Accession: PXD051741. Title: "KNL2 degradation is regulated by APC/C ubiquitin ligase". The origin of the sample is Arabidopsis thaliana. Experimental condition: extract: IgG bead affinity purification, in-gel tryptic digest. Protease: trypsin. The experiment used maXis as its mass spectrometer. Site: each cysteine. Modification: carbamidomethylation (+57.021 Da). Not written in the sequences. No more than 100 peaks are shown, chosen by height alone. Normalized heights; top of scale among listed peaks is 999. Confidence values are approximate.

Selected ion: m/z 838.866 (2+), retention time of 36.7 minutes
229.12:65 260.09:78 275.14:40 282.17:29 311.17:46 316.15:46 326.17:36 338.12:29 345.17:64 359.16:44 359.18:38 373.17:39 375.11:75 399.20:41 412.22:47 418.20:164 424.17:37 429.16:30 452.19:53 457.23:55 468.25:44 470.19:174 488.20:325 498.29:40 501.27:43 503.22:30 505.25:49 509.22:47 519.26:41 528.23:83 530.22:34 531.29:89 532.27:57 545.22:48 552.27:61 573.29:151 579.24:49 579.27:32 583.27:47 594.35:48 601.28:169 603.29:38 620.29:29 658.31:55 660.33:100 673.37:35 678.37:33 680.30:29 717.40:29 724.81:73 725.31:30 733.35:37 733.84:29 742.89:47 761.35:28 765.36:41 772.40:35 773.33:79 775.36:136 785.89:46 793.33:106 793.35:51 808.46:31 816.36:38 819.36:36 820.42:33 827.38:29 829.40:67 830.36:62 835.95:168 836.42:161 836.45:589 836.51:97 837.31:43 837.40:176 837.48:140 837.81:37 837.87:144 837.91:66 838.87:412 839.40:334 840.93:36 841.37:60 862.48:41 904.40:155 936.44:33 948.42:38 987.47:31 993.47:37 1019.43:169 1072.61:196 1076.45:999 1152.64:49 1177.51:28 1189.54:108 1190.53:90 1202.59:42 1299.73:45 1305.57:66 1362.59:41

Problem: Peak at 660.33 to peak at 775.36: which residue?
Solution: The match is aspartate (D): gap 115.03, residue mass 115.03.

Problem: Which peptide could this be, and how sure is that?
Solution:
1) LDSGDIGDEDEINER | near certain

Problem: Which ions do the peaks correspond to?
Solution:
229.12	b2
260.09	internal DSG
316.15	b3
373.17	b4
375.11	internal DSGD
418.20	y3
470.19	b5-H2O
488.20	b5
530.22	y9-NH3 2+
531.29	y4
573.29	a6
583.27	b6-H2O
601.28	b6
658.31	b7
660.33	y5
724.81	y13 2+
725.31	y13 2+ iso1
773.33	b8
775.36	y6
830.36	prec-NH3 2+
838.87	prec 2+
904.40	y7
1019.43	y8
1076.45	y9
1189.54	y10

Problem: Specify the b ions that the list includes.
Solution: b2, b3, b4, b5, b6, b7 and b8.

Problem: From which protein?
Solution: Protein PLASTID MOVEMENT IMPAIRED 1-RELATED 1 (PMIR1, F4K5K6), residues 940 to 954; the same sequence is also encoded elsewhere (other genes: 1).

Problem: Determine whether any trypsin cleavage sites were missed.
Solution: No site was missed.